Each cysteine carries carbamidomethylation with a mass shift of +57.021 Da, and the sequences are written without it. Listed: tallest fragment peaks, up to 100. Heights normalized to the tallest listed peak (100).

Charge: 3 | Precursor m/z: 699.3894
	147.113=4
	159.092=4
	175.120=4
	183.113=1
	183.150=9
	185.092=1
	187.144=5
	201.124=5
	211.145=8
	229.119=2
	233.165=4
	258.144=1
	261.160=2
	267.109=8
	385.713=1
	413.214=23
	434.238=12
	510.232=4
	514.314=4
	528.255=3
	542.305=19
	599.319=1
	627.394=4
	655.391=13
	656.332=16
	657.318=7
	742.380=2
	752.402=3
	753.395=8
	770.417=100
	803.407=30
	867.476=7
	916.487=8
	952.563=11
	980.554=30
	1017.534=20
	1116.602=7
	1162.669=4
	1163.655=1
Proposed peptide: RQGSLIDPLVTLFGSVHEK
Estimated confidence: 0.99
Theoretical neutral mass: 2095.1426 Da | Error: +1.8 ppm | Share of listed intensity explained: 91% | Bond coverage: 12 of 18 | Neutral mass: 2095.146 Da | Stretches of unproven order: R1-L5, S15-V16, H17-E18
Peak labels: 147.113 y1, 413.214 y3, 599.319 y5, 656.332 y6, 803.407 y7, 916.487 y8, 1017.534 y9, 1116.602 y10, 542.305 b5, 655.391 b6, 770.417 b7, 385.713 b7(2+), 867.476 b8, 434.238 b8(2+), 980.554 b9, 258.144 y2-H2O, 752.402 b7-H2O, 753.395 b7-NH3, 1162.669 b11-H2O, 1163.655 b11-NH3, 627.394 a6, 952.563 a9, 183.113 internal SL-H2O, 183.150 internal PL-CO, 201.124 internal SL, 211.145 internal PL, 229.119 internal ID, 233.165 internal LF-CO, 261.160 internal LF, 267.109 internal HE

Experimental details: Organism of origin: Arabidopsis thaliana. Sample details: strain: Col-0; material: roots; treatment: naphthyl acetic acid; dose: 5 µM; time: 3 days after treatment (17 days growth); medium: 0.3x Murashige and Skoog, 1% sucrose, liquid; extract: anti-GFP co-immunoprecipitation of crosslinked microsomes. Digested with trypsin. The spectra were recorded on Q Exactive.